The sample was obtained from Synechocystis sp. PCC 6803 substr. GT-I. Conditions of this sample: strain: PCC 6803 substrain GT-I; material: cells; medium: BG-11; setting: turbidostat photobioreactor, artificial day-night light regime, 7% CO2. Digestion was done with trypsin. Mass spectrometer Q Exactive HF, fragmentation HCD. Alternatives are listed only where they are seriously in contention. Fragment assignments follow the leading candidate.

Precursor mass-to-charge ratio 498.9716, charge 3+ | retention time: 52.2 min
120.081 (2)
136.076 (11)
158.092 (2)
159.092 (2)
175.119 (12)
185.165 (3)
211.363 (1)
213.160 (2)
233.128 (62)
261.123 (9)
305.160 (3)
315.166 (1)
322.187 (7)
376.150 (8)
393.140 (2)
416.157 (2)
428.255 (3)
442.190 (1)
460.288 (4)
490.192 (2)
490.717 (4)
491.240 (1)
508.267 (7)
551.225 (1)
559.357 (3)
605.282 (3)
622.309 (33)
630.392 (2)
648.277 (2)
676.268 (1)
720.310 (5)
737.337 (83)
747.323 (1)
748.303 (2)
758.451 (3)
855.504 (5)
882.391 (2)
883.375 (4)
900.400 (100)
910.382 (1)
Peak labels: y1 (175.119) | y4 (460.288) | y5 (559.357) | y6 (630.392) | y8 (758.451) | y9 (855.504) | y9²⁺ (428.255) | b2 (213.160) | y1-NH3 (158.092) | a2 (185.165)
Matches: {"VLLSNLPGAAVTAIR": 0.90}
Theoretical neutral mass: 1493.8930 Da
Bonds covered: 7 of 14
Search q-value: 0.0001
Source protein: DNA-directed RNA polymerase subunit alpha (rpoA, P73297)
Residues: 43-57
Species: Synechocystis sp.